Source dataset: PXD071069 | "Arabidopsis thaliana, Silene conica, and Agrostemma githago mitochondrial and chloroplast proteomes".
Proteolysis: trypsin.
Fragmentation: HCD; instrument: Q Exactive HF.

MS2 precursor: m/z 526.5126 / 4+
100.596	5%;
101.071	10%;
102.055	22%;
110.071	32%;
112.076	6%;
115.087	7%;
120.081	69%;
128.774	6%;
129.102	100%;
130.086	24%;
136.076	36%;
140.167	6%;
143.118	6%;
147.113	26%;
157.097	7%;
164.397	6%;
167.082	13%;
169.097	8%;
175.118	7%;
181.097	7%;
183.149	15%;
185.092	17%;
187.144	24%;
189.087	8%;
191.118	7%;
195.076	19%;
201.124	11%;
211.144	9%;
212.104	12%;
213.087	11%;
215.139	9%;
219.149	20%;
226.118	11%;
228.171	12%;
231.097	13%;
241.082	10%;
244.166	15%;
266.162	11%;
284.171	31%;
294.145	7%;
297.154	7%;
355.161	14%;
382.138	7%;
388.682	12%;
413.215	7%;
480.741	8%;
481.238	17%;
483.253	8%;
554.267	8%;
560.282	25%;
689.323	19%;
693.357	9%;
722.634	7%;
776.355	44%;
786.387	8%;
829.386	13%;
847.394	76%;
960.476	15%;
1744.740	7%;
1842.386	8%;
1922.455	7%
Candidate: EEVKPQETTTLASEFEHK, 90%
Modifications: none | Chemical formula: C91H143N23O34 | Theoretical neutral mass: 2102.0168 Da | Precursor error: +2.1 ppm | Matched intensity: 65% | Bond coverage: 8 of 17 | Neutral mass: 2102.021 Da | Residues the ladder does not order: E1-T10
Fragment matches:
- y1 +K, 147.113
- y2 +H, 284.171
- y3 +E, 413.215
- y4 +F, 560.282
- y5 +E, 689.323
- y6 +S, 776.355
- y6^2, 388.682
- y7 +A, 847.394
- y8 +L, 960.476
- y8^2, 480.741
- y1-H2O, 129.102
- y1-NH3, 130.086
- y2-H2O, 266.162
- y7-H2O, 829.386
- b2-H2O, 241.082
- b6-H2O, 693.357
- a1, 102.055
- a2, 231.097
- internal TL-CO, 187.144
- internal TL, 215.139
- internal PQ, 226.118
- internal VK, 228.171
- internal PQE, 355.161
- internal KPQE, 483.253
- Q immonium, 101.071
- H immonium, 110.071
- F immonium, 120.081